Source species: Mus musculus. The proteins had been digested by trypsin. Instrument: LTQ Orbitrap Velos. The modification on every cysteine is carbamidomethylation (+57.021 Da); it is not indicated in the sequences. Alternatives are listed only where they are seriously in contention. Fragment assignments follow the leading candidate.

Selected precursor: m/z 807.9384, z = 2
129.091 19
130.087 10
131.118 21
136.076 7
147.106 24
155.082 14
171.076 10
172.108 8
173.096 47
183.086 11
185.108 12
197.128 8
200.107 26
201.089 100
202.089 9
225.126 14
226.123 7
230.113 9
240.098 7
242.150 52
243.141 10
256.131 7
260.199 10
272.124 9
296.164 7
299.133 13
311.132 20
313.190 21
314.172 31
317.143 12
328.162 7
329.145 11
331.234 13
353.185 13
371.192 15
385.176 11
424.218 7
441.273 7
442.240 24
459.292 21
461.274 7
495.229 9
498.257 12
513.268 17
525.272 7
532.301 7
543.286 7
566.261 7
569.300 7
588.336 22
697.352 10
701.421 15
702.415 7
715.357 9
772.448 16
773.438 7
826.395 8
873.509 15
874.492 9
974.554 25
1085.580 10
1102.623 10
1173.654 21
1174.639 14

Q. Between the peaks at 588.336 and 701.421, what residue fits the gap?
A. The separation is 113.085, consistent with leucine or isoleucine (L/I) at residue mass 113.084.

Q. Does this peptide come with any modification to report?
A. No, none.

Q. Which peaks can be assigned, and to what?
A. 260.199 = y2 +IK | 331.234 = y3 +A | 459.292 = y4 +Q | 588.336 = y5 +E | 701.421 = y6 +L | 772.448 = y7 +A | 873.509 = y8 +T | 974.554 = y9 +T | 1102.623 = y10 +Q | 1173.654 = y11 +A | 201.089 = b2 +AE | 314.172 = b3 +L | 513.268 = b5 +QA | 130.087 = y1-NH3 | 1085.580 = y10-NH3 | 296.164 = b3-H2O | 424.218 = b4-H2O | 826.395 = b8-NH3 | 313.190 = int(LQA) | 328.162 = int(QAQ) | 329.145 = int(EQA) | 353.185 = int(ELQ-H2O) | 371.192 = int(ELQ)

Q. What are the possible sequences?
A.
* AELQAQTTALEQAIK	very strong, 99%

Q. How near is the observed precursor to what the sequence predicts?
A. Compared with the calculated m/z (807.9385), the error amounts to -0.1 ppm.

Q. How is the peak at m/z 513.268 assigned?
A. For m/z 513.268, the assignment is b5: the first 5 residues (AELQA), charge 1+.

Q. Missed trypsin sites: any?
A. Missed cleavages: none.

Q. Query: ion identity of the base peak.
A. m/z 201.089 = b2; the first 2 residues (AE), charge 1+.